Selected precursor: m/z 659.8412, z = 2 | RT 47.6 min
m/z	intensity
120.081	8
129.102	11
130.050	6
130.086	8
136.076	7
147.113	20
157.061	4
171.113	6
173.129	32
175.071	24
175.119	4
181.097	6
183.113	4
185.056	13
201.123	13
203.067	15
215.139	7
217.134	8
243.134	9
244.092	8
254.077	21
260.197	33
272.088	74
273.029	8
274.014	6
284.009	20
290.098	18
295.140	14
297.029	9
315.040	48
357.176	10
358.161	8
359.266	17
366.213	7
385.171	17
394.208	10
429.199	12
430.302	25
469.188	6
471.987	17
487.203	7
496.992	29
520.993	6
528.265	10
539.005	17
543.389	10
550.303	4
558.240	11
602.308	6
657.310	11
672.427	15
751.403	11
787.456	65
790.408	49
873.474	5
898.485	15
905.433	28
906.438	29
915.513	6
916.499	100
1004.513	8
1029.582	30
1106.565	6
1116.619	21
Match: DSSLEN[Deamidated]EIAVLK
Reliability: 99%
Modified residues: deamidation on N6; Chemical formula: C56H95N13O23; Theoretical neutral mass: 1317.6664 Da; Explained intensity: 58%; Backbone bonds with an ion: 10 of 11; Protein: Calcium/calmodulin-dependent protein kinase type 1G (CAMK1G, Q96NX5); Residues: 62-73; Protein's organism: Homo sapiens
Peak annotations: 916.50 (y(8)) | 272.09 (b(3)-H2O) | 787.46 (y(7)) | 260.20 (y(2)) | 173.13 (int. SL-CO) | 1029.58 (y(9)) | 430.30 (y(4)) | 175.07 (a(2)) | 1116.62 (y(10)) | 147.11 (y(1)) | 290.10 (b(3)) | 359.27 (y(3)) | 385.17 (b(4)-H2O) | 898.49 (y(8)-H2O) | 203.07 (b(2)) | 672.43 (y(6)) | 201.12 (int. SL) | 185.06 (b(2)-H2O) | 429.20 (int. N[Deamidated]EIA) | 129.10 (y(1)-H2O) | 543.39 (y(5)) | 243.13 (int. LE) | 130.09 (y(1)-NH3) | 358.16 (int. LEN[Deamidated]) | 487.20 (int. LEN[Deamidated]E) | 215.14 (int. LE-CO) | 171.11 (int. AV) | 183.11 (int. SL-H2O) | 550.30 (y(10)-NH3 2+)

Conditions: Taxon: Homo sapiens. Digestion: trypsin. Ions fragmented via HCD.